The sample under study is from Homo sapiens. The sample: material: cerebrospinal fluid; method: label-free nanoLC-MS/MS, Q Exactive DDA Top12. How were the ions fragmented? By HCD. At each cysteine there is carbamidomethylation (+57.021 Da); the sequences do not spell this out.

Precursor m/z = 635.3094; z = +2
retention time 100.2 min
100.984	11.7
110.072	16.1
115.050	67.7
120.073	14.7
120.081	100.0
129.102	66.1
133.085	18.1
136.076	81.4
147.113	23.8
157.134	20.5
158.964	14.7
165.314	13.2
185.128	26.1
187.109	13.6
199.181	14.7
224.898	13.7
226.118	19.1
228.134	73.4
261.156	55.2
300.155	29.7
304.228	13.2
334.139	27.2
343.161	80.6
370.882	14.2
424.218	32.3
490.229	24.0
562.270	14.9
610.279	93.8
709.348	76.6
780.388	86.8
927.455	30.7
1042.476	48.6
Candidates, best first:
* [Carbamyl]-ALDFAVGEYNK, secure
Modified residues: carbamylation on the N-terminus
Molecular formula: C57H84N14O19
Theoretical neutral mass: 1268.6037 Da
Explained intensity: 78%
Bond coverage: 9 of 10
Order not fixed by the main ion series: G7-E8
Identified fragments: 115.05 b1+; 120.08 imm F; 129.10 y1-H2O+; 136.08 imm Y; 147.11 y1+; 228.13 b2+; 261.16 y2+; 334.14 internal DFA; 343.16 b3+; 424.22 y3+; 490.23 b4+; 610.28 y5+; 709.35 y6+; 780.39 y7+; 927.46 y8+; 1042.48 y9+